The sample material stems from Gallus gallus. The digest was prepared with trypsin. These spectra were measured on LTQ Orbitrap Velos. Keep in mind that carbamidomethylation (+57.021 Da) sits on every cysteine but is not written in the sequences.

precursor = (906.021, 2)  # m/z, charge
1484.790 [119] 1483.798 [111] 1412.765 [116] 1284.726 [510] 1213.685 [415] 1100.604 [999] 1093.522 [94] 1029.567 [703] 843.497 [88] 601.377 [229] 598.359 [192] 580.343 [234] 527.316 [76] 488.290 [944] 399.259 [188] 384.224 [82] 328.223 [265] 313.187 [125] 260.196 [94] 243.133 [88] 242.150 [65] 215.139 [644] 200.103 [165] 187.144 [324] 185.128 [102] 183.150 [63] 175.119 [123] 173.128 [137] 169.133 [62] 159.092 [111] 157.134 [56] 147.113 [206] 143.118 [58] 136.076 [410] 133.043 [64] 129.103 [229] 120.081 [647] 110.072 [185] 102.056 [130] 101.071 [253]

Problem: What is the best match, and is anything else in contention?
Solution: TLLAQAIAGELELPMLK (confident, 99%)

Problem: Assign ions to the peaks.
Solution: y1 +K 147.113, y2 +L 260.196, y4 +PM 488.290, y5 +L 601.377, y7 +LE 843.497, y9 +GE 1029.567, y10 +A 1100.604, y11 +I 1213.685, y12 +A 1284.726, y13 +Q 1412.765, y14 +A 1483.798, b2 +TL 215.139, b3 +L 328.223, b4 +A 399.259, b5 +Q 527.316, b6 +A 598.359, y1-H2O 129.103, b6-H2O 580.343, a2 187.144, int. LA-CO 157.134, int. LA 185.128, int. AQ 200.103, int. IAG 242.150, int. EL 243.133, int. LAQ 313.187, int. LAQA 384.224, Imm-Q 101.071, Imm-E 102.056, y14 isotope 1484.790

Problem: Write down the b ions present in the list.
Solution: b2, b3, b4, b5 and b6.

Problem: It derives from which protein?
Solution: Nuclear valosin-containing protein-like (NVL, A0A8V0YYD7), residues 306 to 322.

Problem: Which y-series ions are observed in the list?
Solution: y1, y2, y4, y5, y7, y9, y10, y11, y12, y13 and y14.